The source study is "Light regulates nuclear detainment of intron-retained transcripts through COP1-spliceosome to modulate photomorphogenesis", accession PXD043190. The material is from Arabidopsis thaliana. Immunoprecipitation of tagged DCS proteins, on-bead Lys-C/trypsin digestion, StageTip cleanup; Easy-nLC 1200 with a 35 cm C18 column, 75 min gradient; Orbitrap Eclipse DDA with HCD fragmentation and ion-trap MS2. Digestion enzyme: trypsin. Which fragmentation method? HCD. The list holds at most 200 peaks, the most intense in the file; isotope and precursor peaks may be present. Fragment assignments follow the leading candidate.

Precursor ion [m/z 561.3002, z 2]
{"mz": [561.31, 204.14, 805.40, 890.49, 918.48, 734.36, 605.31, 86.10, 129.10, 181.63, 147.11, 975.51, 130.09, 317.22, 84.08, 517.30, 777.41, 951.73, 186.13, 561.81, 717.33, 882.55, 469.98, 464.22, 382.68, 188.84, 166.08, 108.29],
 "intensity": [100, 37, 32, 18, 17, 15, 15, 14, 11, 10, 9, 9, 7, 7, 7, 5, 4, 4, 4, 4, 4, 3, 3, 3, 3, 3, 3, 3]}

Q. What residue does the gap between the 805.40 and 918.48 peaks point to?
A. Gap 113.08: leucine or isoleucine (L/I), residue mass 113.08.

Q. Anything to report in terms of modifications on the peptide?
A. No reportable modification.

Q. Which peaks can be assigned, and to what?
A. 147.11 = y1 +K | 204.14 = y2 +G | 317.22 = y3 +I | 517.30 = y5 +EA | 605.31 = b5 | 734.36 = b6 +E | 805.40 = b7 +A | 918.48 = b8 +I | 975.51 = b9 +G | 129.10 = y1-H2O | 130.09 = y1-NH3 | 186.13 = y2-H2O | 717.33 = b6-NH3 | 777.41 = a7 | 890.49 = a8 | 561.31 = precursor++ | 84.08 = immonium K-NH3 | 86.10 = immonium L/I | 561.81 = precursor++ iso1

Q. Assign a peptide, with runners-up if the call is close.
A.
1) RFSVDEAIGK (prob. 99%)

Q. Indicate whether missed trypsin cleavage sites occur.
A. 1, on the C-terminal side of R1.

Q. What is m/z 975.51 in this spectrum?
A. That peak, m/z 975.51, is b9: the first 9 residues (RFSVDEAIG), charge 1+.

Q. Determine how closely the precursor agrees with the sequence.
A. Using the theoretical m/z of 561.3011, one obtains an error of -1.6 ppm.

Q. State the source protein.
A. CRAL-TRIO domain-containing protein (Q9FML7), residues 48 to 57 (shared; other genes: 3).